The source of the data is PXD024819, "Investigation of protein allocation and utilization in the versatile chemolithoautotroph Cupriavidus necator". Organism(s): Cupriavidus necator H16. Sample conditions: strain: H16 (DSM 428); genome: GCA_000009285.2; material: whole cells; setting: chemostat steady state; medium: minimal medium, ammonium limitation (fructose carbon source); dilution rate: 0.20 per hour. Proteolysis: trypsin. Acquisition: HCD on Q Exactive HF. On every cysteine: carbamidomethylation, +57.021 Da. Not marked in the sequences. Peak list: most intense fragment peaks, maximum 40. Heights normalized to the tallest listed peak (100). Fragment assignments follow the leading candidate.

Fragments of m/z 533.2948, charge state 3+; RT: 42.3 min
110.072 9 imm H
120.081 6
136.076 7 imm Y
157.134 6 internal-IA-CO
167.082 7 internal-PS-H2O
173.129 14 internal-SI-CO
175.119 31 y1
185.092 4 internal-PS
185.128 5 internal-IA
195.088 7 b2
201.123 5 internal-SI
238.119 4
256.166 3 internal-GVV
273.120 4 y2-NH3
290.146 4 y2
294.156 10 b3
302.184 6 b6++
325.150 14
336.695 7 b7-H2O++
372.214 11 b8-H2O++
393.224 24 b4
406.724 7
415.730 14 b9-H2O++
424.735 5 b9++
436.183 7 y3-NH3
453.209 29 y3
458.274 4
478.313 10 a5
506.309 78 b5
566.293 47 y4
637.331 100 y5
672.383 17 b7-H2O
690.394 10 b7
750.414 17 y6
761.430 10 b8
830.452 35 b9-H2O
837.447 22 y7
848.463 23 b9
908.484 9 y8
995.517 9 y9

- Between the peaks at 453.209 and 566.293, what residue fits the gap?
  Gap of 113.084 observed, consistent with residue mass 113.084 for leucine or isoleucine (L/I).

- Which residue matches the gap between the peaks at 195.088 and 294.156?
  The residue mass of valine (V) is 99.068, which matches the gap of 99.068.

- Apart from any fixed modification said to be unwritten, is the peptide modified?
  No.

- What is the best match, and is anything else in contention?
  1) HGVVLPSASIALYDR - 99%